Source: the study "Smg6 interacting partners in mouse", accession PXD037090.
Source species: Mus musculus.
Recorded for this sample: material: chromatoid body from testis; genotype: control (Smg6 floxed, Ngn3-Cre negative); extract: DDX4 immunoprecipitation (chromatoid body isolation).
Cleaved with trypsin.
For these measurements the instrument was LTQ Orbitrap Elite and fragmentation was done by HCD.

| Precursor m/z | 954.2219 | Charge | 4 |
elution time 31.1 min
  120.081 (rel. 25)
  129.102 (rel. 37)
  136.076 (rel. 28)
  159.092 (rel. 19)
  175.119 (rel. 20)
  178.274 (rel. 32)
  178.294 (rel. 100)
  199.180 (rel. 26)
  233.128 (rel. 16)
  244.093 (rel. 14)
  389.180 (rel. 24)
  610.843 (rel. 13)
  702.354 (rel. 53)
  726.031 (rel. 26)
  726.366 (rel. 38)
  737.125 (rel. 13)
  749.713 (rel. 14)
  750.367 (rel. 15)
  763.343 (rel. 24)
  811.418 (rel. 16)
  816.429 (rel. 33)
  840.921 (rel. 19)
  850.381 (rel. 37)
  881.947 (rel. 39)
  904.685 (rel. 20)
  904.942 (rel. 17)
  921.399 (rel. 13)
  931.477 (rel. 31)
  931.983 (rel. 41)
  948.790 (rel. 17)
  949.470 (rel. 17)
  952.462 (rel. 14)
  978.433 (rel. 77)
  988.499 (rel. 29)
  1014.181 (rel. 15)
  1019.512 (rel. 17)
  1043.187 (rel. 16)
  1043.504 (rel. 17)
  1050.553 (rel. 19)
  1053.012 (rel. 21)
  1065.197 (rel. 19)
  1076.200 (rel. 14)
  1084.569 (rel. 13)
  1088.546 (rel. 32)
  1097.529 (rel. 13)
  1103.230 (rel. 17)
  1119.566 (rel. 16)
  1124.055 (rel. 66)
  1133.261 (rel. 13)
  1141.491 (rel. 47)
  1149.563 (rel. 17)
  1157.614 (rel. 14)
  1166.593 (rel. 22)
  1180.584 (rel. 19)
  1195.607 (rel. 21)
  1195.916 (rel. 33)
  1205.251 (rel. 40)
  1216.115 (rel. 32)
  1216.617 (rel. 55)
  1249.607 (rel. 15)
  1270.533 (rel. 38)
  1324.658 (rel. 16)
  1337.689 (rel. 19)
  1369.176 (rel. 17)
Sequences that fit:
1. STDRVLGAHILGPGAGEMVNEAALALEYGASC[+57.0215]EDIAR	99%
Intensity explained: 51%
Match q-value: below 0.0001
Precursor neutral mass: 3812.858 Da
Peak annotations: imm Y at 136.08, y1 at 175.12, int(NE) at 244.09, b12 2+ at 610.84, b21 3+ at 702.35, b22 3+ at 726.03, b22 3+ M+1 at 726.37, b23 3+ at 749.71, y6 at 763.34, b17 2+ at 816.43, y7 at 850.38, b18 2+ at 881.95, y8 at 921.40, b19 2+ at 931.48, b19 2+ M+1 at 931.98, y9 at 978.43, b20 2+ at 988.50, b10 at 1050.55, b21 2+ at 1053.01, b22 2+ at 1088.55, b23 2+ at 1124.06, y10 at 1141.49, b24 2+ at 1180.58, b25 2+ at 1216.12, b25 2+ M+1 at 1216.62, y11 at 1270.53